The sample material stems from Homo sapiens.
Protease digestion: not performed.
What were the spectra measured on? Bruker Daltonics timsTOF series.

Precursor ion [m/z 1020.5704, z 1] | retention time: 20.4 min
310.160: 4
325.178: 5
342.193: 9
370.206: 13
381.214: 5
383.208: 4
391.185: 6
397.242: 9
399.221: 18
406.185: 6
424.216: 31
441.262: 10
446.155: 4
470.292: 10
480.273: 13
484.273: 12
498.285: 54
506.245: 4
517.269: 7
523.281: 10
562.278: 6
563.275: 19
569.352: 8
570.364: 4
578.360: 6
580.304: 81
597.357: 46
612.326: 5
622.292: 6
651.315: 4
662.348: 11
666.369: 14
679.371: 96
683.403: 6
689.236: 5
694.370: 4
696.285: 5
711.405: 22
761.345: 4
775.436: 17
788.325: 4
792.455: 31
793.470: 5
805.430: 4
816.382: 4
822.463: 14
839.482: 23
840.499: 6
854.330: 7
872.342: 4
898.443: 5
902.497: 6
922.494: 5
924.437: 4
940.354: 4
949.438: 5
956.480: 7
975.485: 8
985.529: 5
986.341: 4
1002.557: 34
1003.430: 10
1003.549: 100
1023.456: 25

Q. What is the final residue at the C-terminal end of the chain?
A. Y, tyrosine.

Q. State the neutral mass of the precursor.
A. It comes to 1019.563 Da, via (m/z − 1.00728) × 1.

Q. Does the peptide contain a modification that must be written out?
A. Nope.

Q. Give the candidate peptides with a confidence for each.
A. EVIVGVNKY
P(correct): 99%
Runners-up: -

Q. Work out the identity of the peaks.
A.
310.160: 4 n/a
325.178: 5 n/a
342.193: 9 b3
370.206: 13 internal VGVN
381.214: 5 n/a
383.208: 4 n/a
391.185: 6 n/a
397.242: 9 n/a
399.221: 18 n/a
406.185: 6 n/a
424.216: 31 y3
441.262: 10 b4
446.155: 4 n/a
470.292: 10 a5
480.273: 13 b5-H2O
484.273: 12 n/a
498.285: 54 b5
506.245: 4 y4-NH3
517.269: 7 n/a
523.281: 10 y4
562.278: 6 n/a
563.275: 19 y5-NH3
569.352: 8 a6
570.364: 4 a6 M+1
578.360: 6 n/a
580.304: 81 y5
597.357: 46 b6
612.326: 5 n/a
622.292: 6 n/a
651.315: 4 n/a
662.348: 11 y6-NH3
666.369: 14 n/a
679.371: 96 y6
683.403: 6 a7
689.236: 5 n/a
694.370: 4 b7-NH3
696.285: 5 n/a
711.405: 22 b7
761.345: 4 n/a
775.436: 17 y7-NH3
788.325: 4 n/a
792.455: 31 y7
793.470: 5 y7 M+1
805.430: 4 n/a
816.382: 4 n/a
822.463: 14 b8-NH3
839.482: 23 b8
840.499: 6 b8 M+1
854.330: 7 n/a
872.342: 4 n/a
898.443: 5 n/a
902.497: 6 n/a
922.494: 5 n/a
924.437: 4 n/a
940.354: 4 n/a
949.438: 5 n/a
956.480: 7 n/a
975.485: 8 n/a
985.529: 5 n/a
986.341: 4 n/a
1002.557: 34 precursor-H2O
1003.430: 10 n/a
1003.549: 100 precursor-NH3
1023.456: 25 n/a

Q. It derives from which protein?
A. Methylmalonyl-CoA mutase, mitochondrial (MMUT, P22033), residues 484 to 492.

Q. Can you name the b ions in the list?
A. b3, b4, b5, b6, b7 and b8.